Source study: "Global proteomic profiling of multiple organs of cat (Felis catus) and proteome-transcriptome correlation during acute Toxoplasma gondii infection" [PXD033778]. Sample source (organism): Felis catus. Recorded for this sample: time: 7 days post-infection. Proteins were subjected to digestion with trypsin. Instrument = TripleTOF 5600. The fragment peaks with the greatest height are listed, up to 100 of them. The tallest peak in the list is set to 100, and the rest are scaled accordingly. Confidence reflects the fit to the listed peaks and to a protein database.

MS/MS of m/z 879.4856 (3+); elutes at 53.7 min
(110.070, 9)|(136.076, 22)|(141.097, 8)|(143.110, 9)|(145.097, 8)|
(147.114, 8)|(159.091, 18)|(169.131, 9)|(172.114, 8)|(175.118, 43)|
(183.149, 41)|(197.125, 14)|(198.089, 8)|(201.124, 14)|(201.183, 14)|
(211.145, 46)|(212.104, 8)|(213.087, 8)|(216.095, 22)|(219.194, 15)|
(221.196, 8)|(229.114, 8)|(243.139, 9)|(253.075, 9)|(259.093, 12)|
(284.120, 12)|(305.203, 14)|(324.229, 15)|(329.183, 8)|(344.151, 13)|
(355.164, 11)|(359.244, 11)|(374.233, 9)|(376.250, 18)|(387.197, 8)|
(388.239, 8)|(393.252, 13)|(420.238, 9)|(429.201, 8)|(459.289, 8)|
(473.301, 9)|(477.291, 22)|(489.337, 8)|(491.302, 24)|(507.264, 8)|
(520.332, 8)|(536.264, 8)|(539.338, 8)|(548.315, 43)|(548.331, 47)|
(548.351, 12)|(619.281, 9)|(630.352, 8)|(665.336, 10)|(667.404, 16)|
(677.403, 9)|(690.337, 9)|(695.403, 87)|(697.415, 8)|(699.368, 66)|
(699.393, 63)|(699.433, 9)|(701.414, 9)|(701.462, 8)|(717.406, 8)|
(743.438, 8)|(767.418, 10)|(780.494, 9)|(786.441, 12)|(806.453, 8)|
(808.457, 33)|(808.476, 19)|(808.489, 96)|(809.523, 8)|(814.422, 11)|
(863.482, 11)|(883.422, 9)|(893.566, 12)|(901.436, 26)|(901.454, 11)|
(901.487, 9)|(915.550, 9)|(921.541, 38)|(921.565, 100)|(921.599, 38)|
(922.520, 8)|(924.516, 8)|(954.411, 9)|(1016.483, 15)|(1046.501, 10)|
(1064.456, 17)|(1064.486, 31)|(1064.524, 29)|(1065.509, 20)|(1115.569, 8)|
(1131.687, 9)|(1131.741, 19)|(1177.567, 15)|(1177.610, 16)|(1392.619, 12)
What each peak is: 175.12 [y(1)], 359.24 [y(3)], 699.37 [y(7)], 901.44 [y(9)], 1064.49 [y(10)], 1177.57 [y(11)], 477.29 [b(2)], 548.33 [b(3)], 695.40 [b(4)], 808.49 [b(5)], 921.57 [b(6)], 1131.69 [b(8)], 883.42 [y(9)-H2O], 1046.50 [y(10)-H2O], 459.29 [b(2)-H2O], 677.40 [b(4)-H2O], 520.33 [a(3)], 667.40 [a(4)], 893.57 [a(6)], 212.10 [int GPG], 284.12 [int PGE], 324.23 [int LLP], 136.08 [imm. Y]
Matches:
1. (itraq8)-TAAFLLPILSQIYSDGPGEALR - 99%
Theoretical neutral mass: 2635.4528 Da
Intensity explained: 39%
Protein: RNA helicase (DDX3X, A0ABI7VTC2)
Location: 231-252
Protein's organism: Felis catus
Measured neutral mass: 2635.435 Da
Order taken from the database: T1-A2, P7-I8, L9-Q11, S14-D15, G16-E19, A20-L21